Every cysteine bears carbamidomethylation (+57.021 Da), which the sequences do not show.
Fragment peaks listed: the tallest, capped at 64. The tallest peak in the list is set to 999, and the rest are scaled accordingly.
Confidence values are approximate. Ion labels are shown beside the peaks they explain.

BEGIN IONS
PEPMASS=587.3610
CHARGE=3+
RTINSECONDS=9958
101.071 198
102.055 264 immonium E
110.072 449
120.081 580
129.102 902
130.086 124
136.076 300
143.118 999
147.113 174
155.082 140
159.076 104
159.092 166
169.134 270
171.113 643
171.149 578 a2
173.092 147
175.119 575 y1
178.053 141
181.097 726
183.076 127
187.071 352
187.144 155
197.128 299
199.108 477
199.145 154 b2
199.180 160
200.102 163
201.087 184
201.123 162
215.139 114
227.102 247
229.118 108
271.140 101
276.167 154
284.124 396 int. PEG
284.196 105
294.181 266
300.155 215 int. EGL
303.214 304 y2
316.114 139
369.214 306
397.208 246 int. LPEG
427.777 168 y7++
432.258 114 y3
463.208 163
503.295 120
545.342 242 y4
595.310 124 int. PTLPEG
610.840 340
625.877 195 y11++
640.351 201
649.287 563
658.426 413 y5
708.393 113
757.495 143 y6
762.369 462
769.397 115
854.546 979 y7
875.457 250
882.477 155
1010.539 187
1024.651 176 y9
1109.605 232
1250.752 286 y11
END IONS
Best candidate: VVPTLPEGLPVLLEKR, 99%
Theoretical neutral mass: 1759.0608 Da; Bonds covered: 10 of 15; Protein: Ubinuclein-2 (UBN2, Q6ZU65); Protein positions: 444-459; Precursor neutral mass: 1759.061 Da

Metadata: The biological material was derived from Homo sapiens. Conditions of this sample: material: peripheral blood mononuclear cells; treatment: inflammatory stimulation; extract: nuclear proteins; method: Q Exactive LC-MS/MS. The protein sample was treated with trypsin for digestion. Fragmented using HCD.